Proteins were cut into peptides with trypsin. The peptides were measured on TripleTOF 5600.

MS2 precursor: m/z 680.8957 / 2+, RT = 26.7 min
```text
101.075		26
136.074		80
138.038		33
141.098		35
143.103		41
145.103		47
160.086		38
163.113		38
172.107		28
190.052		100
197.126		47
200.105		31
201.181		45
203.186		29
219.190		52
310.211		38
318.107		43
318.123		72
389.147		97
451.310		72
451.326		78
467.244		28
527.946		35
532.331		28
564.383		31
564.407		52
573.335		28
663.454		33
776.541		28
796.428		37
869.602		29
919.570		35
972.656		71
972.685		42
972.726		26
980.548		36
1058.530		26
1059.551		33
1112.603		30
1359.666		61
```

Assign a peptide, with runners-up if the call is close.
(ac)-M(ox)QAPVLVLK(itraq8), 99%

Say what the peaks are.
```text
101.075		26 none
136.074		80 none
138.038		33 none
141.098		35 none
143.103		41 none
145.103		47 none
160.086		38 none
163.113		38 none
172.107		28 none
190.052		100 b1+
197.126		47 none
200.105		31 none
201.181		45 none
203.186		29 none
219.190		52 none
310.211		38 internal PVL
318.107		43 b2+
318.123		72 none
389.147		97 b3+
451.310		72 y1+
451.326		78 none
467.244		28 none
527.946		35 none
532.331		28 none
564.383		31 none
564.407		52 y2+
573.335		28 none
663.454		33 none
776.541		28 y4+
796.428		37 none
869.602		29 none
919.570		35 none
972.656		71 none
972.685		42 y6+
972.726		26 none
980.548		36 none
1058.530		26 none
1059.551		33 none
1112.603		30 none
1359.666		61 none
```

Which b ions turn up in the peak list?
b1, b2 and b3.

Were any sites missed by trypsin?
No.

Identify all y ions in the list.
y1, y2, y4 and y6.